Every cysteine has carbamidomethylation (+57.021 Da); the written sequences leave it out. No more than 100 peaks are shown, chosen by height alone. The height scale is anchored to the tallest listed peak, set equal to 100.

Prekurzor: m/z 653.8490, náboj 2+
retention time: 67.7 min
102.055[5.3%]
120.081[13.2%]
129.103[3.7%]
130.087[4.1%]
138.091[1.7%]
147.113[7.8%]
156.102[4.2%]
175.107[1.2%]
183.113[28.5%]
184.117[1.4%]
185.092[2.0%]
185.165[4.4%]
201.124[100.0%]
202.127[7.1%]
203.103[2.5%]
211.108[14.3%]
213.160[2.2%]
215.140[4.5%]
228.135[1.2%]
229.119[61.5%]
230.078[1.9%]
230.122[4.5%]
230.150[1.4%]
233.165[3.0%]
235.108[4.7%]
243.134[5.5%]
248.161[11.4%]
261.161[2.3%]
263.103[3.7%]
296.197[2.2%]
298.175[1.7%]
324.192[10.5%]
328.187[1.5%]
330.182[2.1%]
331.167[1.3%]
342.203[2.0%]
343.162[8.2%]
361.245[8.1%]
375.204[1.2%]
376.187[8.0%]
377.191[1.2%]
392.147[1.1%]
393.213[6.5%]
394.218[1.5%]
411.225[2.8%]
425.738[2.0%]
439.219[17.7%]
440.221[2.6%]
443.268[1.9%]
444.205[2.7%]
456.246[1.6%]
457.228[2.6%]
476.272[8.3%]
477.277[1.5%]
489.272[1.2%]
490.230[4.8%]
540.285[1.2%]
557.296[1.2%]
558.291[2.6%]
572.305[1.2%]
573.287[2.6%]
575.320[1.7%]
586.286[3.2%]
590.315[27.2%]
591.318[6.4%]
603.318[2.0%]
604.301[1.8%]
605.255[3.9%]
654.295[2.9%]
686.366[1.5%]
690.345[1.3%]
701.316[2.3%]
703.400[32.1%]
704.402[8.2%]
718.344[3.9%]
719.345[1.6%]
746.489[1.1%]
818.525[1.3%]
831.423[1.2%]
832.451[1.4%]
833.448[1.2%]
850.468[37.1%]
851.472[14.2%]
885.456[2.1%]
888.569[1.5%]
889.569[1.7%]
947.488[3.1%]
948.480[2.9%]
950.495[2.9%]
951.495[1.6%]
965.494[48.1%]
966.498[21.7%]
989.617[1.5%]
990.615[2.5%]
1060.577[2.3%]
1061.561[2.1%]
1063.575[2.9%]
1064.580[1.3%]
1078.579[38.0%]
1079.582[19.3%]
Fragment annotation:
m/z 147.113: y(1)
m/z 248.161: y(2)
m/z 361.245: y(3)
m/z 476.272: y(4)
m/z 590.315: y(5)
m/z 703.400: y(6)
m/z 850.468: y(7)
m/z 425.738: y(7)^2
m/z 965.494: y(8)
m/z 1078.579: y(9)
m/z 229.119: b(2)
m/z 342.203: b(3)
m/z 457.228: b(4)
m/z 604.301: b(5)
m/z 831.423: b(7)
m/z 129.103: y(1)-H2O
m/z 130.087: y(1)-NH3
m/z 230.150: y(2)-H2O
m/z 572.305: y(5)-H2O
m/z 573.287: y(5)-NH3
m/z 686.366: y(6)-NH3
m/z 832.451: y(7)-H2O
m/z 947.488: y(8)-H2O
m/z 1060.577: y(9)-H2O
m/z 1061.561: y(9)-NH3
m/z 211.108: b(2)-H2O
m/z 324.192: b(3)-H2O
m/z 439.219: b(4)-H2O
m/z 586.286: b(5)-H2O
m/z 102.055: a(1)
m/z 201.124: a(2)
m/z 215.140: internal-LT
m/z 228.135: internal-LN
m/z 230.078: internal-ND
m/z 233.165: internal-FL-CO
m/z 235.108: internal-DF-CO
m/z 261.161: internal-FL
m/z 263.103: internal-DF
m/z 343.162: internal-LND
m/z 375.204: internal-FLN
m/z 376.187: internal-LDF
m/z 444.205: internal-NDLT
m/z 489.272: internal-LDFL
m/z 490.230: internal-DFLN
m/z 120.081: immonium F
m/z 202.127: a(2) iso1
m/z 230.122: b(2) iso1
m/z 377.191: internal-LDF iso1
m/z 440.221: b(4)-H2O iso1
m/z 477.277: y(4) iso1
m/z 591.318: y(5) iso1
m/z 704.402: y(6) iso1
m/z 833.448: y(7)-H2O iso1
m/z 851.472: y(7) iso1
m/z 948.480: y(8)-H2O iso1
m/z 966.498: y(8) iso1
m/z 1079.582: y(9) iso1
Peptide candidates:
1. EVLDFLNDLTK (99%)
Formula: C59H95N13O20 | Theoretical neutral mass: 1305.6816 Da | Precursor error: +1.4 ppm | Explained intensity: 83% | Protein match: oligopeptidase A (prlC, A0A6L9JNL0) | Organism: Photorhabdus laumondii | Precursor neutral mass: 1305.683 Da | Order taken from the database: E1-V2
Further peaks fit a co-eluting peptide: VLDQFDIELPHDLFTR (3+), giving b(2) 213.160, b(3) 328.187, b(4) 456.246, b(5) 603.318, b(6) 718.344, y(7) 885.456

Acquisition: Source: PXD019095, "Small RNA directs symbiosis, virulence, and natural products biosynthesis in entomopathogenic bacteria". Sample source (organism): Photorhabdus laumondii. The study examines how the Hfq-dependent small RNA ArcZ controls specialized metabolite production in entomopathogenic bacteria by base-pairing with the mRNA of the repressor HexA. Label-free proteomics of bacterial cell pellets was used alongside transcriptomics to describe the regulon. The protein sample was treated with trypsin for digestion. The spectra were recorded on Q Exactive.